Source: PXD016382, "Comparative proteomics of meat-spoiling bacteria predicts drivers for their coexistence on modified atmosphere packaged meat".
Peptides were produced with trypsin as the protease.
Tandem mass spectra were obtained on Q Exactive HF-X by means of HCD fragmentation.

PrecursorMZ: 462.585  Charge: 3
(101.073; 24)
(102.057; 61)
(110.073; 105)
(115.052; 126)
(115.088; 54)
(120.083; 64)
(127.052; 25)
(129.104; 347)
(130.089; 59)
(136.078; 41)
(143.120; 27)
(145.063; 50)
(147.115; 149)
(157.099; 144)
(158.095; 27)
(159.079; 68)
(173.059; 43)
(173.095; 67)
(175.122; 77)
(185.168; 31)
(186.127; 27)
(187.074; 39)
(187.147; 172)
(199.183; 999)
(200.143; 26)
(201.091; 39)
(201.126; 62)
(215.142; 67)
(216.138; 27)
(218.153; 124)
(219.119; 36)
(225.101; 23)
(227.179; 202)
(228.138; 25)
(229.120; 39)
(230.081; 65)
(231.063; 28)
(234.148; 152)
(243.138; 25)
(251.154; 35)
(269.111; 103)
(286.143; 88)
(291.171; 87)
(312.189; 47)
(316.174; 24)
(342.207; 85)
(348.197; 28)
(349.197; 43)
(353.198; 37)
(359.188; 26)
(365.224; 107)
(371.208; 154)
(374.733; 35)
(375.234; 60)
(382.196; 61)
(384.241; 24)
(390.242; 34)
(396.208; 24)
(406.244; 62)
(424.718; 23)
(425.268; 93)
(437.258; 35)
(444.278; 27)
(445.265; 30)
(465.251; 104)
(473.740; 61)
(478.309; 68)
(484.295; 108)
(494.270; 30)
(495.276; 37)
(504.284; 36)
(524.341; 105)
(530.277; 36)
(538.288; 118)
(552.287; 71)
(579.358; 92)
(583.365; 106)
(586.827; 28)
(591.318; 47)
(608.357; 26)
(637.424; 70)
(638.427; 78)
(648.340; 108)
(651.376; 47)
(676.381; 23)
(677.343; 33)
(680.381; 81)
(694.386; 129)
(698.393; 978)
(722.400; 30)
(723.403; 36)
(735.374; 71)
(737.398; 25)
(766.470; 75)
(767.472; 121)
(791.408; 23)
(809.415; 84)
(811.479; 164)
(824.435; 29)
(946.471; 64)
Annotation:
- y1-H2O, 129.104
- y2, 234.148
- y1, 147.115
- b5, 538.288
- y7, 648.340
- immonium H, 110.073
- b2, 269.111
- y3, 291.171
- y8, 735.374
- b3, 382.196
- y1-NH3, 130.089
- y6, 591.318
- b6, 651.376
- y5, 504.284
- y4, 390.242
- y11-NH3++, 494.270
- y2-H2O, 216.138
- y8-H2O++, 359.188
Candidates:
1. MHIVGLSGSNVGSK	90%
Mods: none
Formula: C58H100N18O19S
Monoisotopic mass: 1384.7133 Da
Backbone bonds with an ion: 11 of 13
Likely interfering peptide: GGDDTLFAK (2+, m/z 462.23): b2 115.052, y2 218.153, b3 230.081, y3 365.224, y4 478.309, y5 579.358, y6 694.386, y7 809.415